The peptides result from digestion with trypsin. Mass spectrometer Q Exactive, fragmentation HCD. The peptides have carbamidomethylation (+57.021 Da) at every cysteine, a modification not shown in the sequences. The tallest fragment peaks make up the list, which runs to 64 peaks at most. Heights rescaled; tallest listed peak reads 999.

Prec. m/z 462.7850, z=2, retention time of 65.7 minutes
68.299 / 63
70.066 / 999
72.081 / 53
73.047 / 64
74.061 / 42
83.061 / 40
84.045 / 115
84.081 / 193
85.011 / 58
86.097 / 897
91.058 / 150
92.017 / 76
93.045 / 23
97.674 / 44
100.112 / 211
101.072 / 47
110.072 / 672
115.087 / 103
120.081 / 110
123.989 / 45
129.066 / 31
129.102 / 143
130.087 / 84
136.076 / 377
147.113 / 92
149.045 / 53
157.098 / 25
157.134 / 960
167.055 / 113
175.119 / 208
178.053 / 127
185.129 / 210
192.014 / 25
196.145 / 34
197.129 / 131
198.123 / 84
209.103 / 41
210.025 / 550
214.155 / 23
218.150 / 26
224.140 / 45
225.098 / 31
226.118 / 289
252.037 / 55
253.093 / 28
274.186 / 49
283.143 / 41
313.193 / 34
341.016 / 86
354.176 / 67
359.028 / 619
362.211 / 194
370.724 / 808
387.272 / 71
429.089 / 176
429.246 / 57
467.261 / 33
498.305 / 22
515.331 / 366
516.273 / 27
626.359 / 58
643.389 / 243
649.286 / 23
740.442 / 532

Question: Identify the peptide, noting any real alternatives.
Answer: ALPQQLVR
Assignment confidence: firm

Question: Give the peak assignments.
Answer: 70.066 is immonium P | 72.081 is immonium V | 84.045 is immonium Q-NH3 | 86.097 is immonium L/I | 101.072 is immonium Q | 157.134 is a2 | 175.119 is y1 | 185.129 is b2 | 198.123 is int(PQ-CO) | 226.118 is int(PQ) | 274.186 is y2 | 354.176 is int(PQQ) | 362.211 is y6-NH3++ | 370.724 is y6++ | 387.272 is y3 | 467.261 is int(LPQQ) | 498.305 is y4-NH3 | 515.331 is y4 | 626.359 is y5-NH3 | 643.389 is y5 | 740.442 is y6

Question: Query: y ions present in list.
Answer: y1, y2, y3, y4, y5 and y6.

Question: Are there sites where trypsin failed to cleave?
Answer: None.

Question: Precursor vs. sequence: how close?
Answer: Against the calculated m/z of 462.7849, the error is +0.2 ppm.